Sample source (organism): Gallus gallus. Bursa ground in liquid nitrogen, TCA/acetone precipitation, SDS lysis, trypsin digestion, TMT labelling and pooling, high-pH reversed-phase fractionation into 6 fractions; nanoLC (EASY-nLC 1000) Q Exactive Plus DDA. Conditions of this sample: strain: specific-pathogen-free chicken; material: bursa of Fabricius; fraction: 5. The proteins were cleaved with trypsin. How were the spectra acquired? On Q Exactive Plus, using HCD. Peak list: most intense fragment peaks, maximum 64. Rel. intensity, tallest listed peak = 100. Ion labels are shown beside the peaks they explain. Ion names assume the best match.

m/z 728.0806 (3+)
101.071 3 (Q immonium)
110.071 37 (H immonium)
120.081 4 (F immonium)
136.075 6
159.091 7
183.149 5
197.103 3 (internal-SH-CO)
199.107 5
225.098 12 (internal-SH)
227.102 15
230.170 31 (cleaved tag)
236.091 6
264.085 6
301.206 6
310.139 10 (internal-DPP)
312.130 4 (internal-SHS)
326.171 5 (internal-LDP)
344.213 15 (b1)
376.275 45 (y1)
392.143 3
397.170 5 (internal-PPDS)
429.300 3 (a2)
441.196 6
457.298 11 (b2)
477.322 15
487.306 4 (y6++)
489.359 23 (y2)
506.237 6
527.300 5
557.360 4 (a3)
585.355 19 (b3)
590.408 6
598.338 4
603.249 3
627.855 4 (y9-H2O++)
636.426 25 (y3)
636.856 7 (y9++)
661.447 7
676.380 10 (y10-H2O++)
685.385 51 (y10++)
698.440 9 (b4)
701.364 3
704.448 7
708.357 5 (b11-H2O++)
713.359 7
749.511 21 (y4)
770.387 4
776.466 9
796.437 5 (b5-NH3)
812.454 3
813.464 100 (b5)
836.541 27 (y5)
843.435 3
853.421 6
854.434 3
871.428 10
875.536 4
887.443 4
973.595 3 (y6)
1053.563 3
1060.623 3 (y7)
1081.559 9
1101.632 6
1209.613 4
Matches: {"[+229.1629]-NLQLDPPDSHSLFLK[+229.1629]": 0.99}
Mods: a TMT 6/10/11-plex tag on the N-terminus and a TMT 6/10/11-plex tag on K15
Elemental formula: C94[13C]8H162N22[15N]2O28
Mass error: +0.0 ppm
Matched intensity: 72%
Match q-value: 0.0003
From protein: Crystallin zeta like 1 (CRYZL1, A0A8V0YEC1)
Taxon: Gallus gallus
Measured neutral mass: 2181.220 Da